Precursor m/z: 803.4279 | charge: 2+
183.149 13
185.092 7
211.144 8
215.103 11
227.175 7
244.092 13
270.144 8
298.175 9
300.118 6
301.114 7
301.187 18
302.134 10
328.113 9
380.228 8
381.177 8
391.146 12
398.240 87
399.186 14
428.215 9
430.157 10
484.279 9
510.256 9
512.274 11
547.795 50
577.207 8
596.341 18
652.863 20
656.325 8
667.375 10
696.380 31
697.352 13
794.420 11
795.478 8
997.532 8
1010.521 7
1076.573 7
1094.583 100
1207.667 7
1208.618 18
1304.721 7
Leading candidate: VDSPLPSDKAPTPPGK
Probability: 99%
Modifications: none
Molecular formula: C71H116N18O24
Monoisotopic mass: 1604.8410 Da
Intensity explained: 86%
Cleavages seen: 10 of 15
Observed mass: 1604.841 Da
Assigned peaks:
183.149 13 PL-CO internal
185.092 7 SP internal
211.144 8 PL internal
215.103 11 b2
227.175 7 unassigned
244.092 13 unassigned
270.144 8 APT internal
298.175 9 SPL internal
300.118 6 DSP internal
301.114 7 unassigned
301.187 18 y3
302.134 10 b3
328.113 9 unassigned
380.228 8 y4-H2O
381.177 8 b4-H2O
391.146 12 unassigned
398.240 87 y4
399.186 14 b4
428.215 9 PSDK internal
430.157 10 unassigned
484.279 9 a5
510.256 9 PLPSD internal
512.274 11 b5
547.795 50 y11++
577.207 8 unassigned
596.341 18 y6
652.863 20 y13++
656.325 8 unassigned
667.375 10 y7
696.380 31 y14++
697.352 13 unassigned
794.420 11 precursor-H2O++
795.478 8 y8
997.532 8 y10
1010.521 7 b10
1076.573 7 y11-H2O
1094.583 100 y11
1207.667 7 y12
1208.618 18 b12
1304.721 7 y13

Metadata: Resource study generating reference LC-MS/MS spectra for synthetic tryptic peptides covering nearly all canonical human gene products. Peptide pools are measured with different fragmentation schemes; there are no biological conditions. Spectra were acquired by HCD fragmentation. These are synthetic peptides, not a digest.